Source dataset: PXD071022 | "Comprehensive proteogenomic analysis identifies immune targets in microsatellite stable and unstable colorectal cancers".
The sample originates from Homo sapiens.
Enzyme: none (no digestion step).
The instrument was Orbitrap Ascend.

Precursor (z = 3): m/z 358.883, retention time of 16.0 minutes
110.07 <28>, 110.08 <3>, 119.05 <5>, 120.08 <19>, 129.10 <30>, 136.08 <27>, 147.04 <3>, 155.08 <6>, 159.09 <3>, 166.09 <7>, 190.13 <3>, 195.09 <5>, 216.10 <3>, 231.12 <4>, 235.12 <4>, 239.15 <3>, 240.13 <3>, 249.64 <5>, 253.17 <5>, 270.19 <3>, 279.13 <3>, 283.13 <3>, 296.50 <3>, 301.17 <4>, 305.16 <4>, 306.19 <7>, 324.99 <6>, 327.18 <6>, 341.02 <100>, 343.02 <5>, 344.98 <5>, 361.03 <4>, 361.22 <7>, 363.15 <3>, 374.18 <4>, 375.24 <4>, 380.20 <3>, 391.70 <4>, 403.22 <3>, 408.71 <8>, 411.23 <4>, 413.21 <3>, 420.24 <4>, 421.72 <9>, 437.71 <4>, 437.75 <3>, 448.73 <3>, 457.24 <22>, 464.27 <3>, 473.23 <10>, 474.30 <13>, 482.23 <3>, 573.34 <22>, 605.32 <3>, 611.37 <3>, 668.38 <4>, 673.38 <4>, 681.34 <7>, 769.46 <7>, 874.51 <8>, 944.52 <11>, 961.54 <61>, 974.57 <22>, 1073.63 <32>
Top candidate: LRHGHVRSL
Probability: 0.99
Modifications: none | Chemical formula: C46H79N19O11 | Calculated monoisotopic mass: 1073.6206 Da | Intensity explained: 25% | Cleavages seen: 6 of 8 | Neutral mass: 1073.627 Da
Fragment ions:
imm H 110.07
b2-NH3 253.17
b2 270.19
b5++ 301.17
y5++ 306.19
y3 375.24
y7++ 403.22
b7-NH3++ 420.24
b4 464.27
y4 474.30
y5 611.37
y6 668.38
y8-NH3 944.52
y8 961.54